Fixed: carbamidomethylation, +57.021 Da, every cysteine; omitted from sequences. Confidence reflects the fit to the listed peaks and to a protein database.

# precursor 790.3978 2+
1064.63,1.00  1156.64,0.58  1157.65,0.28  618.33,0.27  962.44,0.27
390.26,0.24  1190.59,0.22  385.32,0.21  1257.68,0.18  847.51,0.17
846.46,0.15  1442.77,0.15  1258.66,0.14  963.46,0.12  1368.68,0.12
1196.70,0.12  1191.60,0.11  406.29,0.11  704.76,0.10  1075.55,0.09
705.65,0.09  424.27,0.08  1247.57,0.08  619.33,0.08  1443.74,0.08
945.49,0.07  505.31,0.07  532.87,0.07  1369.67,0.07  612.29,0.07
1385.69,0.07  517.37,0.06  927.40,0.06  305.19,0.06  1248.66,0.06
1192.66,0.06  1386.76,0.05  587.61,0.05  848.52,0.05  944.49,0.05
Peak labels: 390.26 y3 | 505.31 y4 | 846.46 y7 | 1156.64 y10 | 1257.68 y11 | 1385.69 y12 | 1442.77 y13 | 424.27 b4 | 847.51 b8 | 962.44 b9 | 1075.55 b10 | 1190.59 b11 | 1247.57 b12 | 927.40 y8-H2O | 1368.68 y12-NH3 | 305.19 b3-H2O | 406.29 b4-H2O | 944.49 b9-H2O | 618.33 y5 or b6-NH3 | 848.52 b8 13C | 963.46 b9 13C | 1157.65 y10 13C | 1191.60 b11 13C | 1248.66 b12 13C | 1258.66 y11 13C | 1369.67 y12-NH3 13C | 1386.76 y12 13C | 1443.74 y13 13C
Possible sequences: {"HGQTPNVIDIDGWK": "99%"}
Theoretical neutral mass: 1578.7791 Da
Bond coverage: 10 of 13
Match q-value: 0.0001
Source protein: Putative amidohydrolase (Bd0943, Q6MPB5)
Species: Bdellovibrio bacteriovorus
Measured neutral mass: 1578.781 Da

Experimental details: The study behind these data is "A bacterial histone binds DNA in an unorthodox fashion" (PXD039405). The sample: organism: Bdellovibrio bacteriovorus; material: cells; extract: sucrose gradient top fraction (soluble cytosolic proteins); method: LTQ Orbitrap Velos, CID, 120 min stepped gradient. The digestion used trypsin. MS/MS fragmentation: CID. Fragments were measured at unit resolution, so match them within 0.5 m/z.